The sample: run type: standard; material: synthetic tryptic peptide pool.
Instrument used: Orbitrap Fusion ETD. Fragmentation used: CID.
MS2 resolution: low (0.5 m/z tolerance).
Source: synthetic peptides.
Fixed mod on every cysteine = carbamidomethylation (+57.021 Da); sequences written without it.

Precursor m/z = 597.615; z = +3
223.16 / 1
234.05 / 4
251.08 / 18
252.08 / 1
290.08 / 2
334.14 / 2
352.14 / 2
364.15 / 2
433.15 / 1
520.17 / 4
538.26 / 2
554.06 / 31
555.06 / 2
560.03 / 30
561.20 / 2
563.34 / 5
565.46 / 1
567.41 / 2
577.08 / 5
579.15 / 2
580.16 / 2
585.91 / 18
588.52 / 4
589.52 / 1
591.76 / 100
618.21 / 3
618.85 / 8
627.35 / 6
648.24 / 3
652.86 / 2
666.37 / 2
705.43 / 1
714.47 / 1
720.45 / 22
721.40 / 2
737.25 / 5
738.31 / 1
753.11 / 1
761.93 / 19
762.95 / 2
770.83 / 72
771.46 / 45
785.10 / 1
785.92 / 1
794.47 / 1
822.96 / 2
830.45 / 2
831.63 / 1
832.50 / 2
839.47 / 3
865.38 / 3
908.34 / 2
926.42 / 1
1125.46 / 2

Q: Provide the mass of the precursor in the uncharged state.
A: Evaluating 3 × (m/z − 1.00728) gives 1789.823 Da.

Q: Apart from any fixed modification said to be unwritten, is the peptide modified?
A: Modifications to report: none.

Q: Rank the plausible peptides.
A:
  IHTGEQPYKCNVCGK | fairly confident

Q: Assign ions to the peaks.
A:
251.08  b(2)
334.14  b(3)-H2O
520.17  b(5)-H2O
560.03  y(14)+++
563.34  y(9)++
577.08  y(5)
591.76  parent-H2O+++
618.21  y(10)-H2O++
618.85  y(10)-NH3++
627.35  y(10)++
648.24  b(6)-H2O
666.37  b(6)
720.45  y(12)++
737.25  y(6)
738.31  y(6) 13C
761.93  y(13)-H2O++
770.83  y(13)++
822.96  b(14)++
839.47  y(14)++
865.38  y(7)
908.34  b(8)-H2O
926.42  b(8)
1125.46  y(9)

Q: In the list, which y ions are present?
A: y5, y6, y7, y9, y10, y12, y13 and y14.

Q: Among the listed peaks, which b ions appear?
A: b2, b6, b8 and b14.